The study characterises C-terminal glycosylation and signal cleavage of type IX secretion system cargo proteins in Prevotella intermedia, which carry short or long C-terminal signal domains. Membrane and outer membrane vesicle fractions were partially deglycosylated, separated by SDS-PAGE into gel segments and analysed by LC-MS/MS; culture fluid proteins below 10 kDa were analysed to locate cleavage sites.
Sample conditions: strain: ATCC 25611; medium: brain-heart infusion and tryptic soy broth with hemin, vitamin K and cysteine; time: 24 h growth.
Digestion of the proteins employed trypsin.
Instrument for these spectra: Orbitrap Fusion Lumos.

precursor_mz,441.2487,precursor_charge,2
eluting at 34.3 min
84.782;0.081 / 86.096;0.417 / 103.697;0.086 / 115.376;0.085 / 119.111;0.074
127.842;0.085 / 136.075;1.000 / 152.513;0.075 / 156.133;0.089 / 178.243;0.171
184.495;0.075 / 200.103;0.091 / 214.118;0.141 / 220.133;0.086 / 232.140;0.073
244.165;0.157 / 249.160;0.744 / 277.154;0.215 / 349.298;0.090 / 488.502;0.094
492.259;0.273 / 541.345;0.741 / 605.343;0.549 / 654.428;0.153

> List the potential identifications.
{"YLLLM[+15.9949]GR": "95%"}

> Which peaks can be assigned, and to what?
136.075 immonium Y, 249.160 a2, 541.345 y5-CH4SO, 605.343 y5, 86.096 immonium L/I, 492.259 y4, 277.154 b2, 654.428 y6-CH4SO, 232.140 y2

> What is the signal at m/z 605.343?
At m/z 605.343 the ion is y5, which denotes the last 5 residues (LLMGR), charge 1+.